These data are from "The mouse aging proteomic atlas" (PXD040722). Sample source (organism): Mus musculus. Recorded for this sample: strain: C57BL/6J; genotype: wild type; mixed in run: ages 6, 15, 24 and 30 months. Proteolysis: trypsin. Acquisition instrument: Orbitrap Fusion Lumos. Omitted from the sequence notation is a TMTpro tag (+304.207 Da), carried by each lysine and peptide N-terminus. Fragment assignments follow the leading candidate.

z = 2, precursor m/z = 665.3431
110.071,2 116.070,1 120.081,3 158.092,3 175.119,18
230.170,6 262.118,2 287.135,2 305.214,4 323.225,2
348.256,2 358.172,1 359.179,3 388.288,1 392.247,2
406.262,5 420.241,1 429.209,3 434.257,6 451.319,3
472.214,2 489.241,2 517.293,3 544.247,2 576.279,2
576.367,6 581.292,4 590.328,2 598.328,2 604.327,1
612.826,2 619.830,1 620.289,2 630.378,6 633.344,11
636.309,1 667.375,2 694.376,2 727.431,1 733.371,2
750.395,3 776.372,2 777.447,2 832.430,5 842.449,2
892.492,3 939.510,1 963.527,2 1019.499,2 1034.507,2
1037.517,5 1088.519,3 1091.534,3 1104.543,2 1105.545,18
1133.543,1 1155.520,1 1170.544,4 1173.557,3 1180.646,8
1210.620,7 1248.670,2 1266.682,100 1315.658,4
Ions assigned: 175.12 (y1+); 489.24 (y4+); 636.31 (y5+); 434.26 (b1+); 581.29 (b2+); 694.38 (b3+); 158.09 (y1-NH3+); 287.14 (y2-NH3+); 358.17 (y3-NH3+); 472.21 (y4-NH3+); 832.43 (y7-CH4SO+); 517.29 (b2-CH4SO+); 630.38 (b3-CH4SO+); 777.45 (b4-CH4SO+); 406.26 (a1+); 633.34 (parent-CH4SO++); 120.08 (imm. F); 305.21 (cleaved tag)
First choice: EM[Oxidation]IFNAER (prob. 99%)
Modifications: oxidation on M2 | Formula: C51[13C]7H93N13[15N]2O18S | Calculated mass: 1328.6719 Da | Share of listed intensity explained: 26% | Backbone bonds with an ion: 5 of 7 | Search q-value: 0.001